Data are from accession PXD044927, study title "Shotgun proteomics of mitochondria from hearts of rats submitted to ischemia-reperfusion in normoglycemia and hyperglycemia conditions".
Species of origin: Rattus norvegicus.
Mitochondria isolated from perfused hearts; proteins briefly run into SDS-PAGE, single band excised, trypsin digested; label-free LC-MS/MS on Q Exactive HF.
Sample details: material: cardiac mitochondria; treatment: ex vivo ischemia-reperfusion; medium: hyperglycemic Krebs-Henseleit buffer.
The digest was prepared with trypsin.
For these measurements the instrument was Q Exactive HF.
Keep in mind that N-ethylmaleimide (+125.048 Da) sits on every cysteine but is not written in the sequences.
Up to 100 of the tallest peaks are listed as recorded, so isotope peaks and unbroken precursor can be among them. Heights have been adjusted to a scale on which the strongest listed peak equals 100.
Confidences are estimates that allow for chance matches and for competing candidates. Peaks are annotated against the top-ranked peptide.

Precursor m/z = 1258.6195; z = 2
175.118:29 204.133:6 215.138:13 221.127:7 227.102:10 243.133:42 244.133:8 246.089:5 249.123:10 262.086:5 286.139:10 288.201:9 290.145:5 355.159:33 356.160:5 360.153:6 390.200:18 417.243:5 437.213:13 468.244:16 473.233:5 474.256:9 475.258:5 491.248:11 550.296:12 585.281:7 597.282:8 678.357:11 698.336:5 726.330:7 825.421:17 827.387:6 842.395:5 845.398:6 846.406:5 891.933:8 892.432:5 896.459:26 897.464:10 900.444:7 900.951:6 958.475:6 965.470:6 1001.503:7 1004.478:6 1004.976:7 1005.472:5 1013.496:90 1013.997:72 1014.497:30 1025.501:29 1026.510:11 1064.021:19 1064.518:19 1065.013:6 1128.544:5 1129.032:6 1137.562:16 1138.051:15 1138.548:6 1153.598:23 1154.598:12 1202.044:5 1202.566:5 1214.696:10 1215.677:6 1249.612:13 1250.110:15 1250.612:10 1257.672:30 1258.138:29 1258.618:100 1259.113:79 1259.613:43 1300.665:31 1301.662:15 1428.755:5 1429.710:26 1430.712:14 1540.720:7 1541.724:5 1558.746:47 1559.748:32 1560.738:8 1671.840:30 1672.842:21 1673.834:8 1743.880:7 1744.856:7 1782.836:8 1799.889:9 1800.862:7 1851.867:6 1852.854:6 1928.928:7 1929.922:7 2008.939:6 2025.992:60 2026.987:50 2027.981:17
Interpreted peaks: y1+ +R 175.118; y2+ +D 290.145; y3+ +F 437.213; y4+ +L 550.296; y5+ +Q 678.357; y6+ +F 825.421; y7+ +A 896.459; y8+ +E 1025.501; y9+ +K 1153.598; y10+ +F 1300.665; y11+ +E 1429.710; y12+ +E 1558.746; y13+ +I 1671.840; y14+ +Q 1799.889; y14++ 900.444; y15+ +E 1928.928; y16+ +P 2025.992; y16++ 1013.496; y17++ +T 1064.021; y18++ +F 1137.562; b2+ +IE 243.133; b3+ +F 390.200; b4+ +T 491.248; b7+ +PEQ 845.398; b8+ +I 958.475; y14-NH3++ 891.933; y16-NH3+ 2008.939; y18-H2O++ 1128.544; y18-NH3++ 1129.032; b4-H2O+ 473.233; b7-H2O+ 827.387; a2+ 215.138; precursor-H2O++ 1249.612; precursor++ 1258.618; internal FT-CO 221.127; internal PE 227.102; internal FT 249.123; internal PEQ 355.159; internal PEQI 468.244; internal PEQIE 597.282; internal PEQIEE 726.330; internal PEQ isotope 356.160; b7+ isotope 846.406; y14-NH3++ isotope 892.432; y7+ isotope 897.464; y14++ isotope 900.951; y16++ isotope 1013.997; y16++ 2nd isotope 1014.497; y8+ isotope 1026.510; y17++ isotope 1064.518; y17++ 2nd isotope 1065.013; y9+ isotope 1154.598; precursor-H2O++ isotope 1250.110; precursor-H2O++ 2nd isotope 1250.612; precursor++ isotope 1259.113; precursor++ 2nd isotope 1259.613; y10+ isotope 1301.662; y11+ isotope 1430.712; y12+ isotope 1559.748; y12+ 2nd isotope 1560.738; y13+ isotope 1672.842; y13+ 2nd isotope 1673.834; y15+ isotope 1929.922; y16+ isotope 2026.987; y16+ 2nd isotope 2027.981
Peptide call: IEFTPEQIEEFKEAFQLFDR, confident, 99%
Mods: none
Formula: C117H170N26O36
Monoisotopic mass: 2515.2271 Da
Error: -1.1 ppm
Intensity explained: 83%
Bonds covered: 18 of 19
Protein: Myosin light chain 3 (Myl3, P16409)
Residues: 49-68
Stretches of unproven order: I1-E2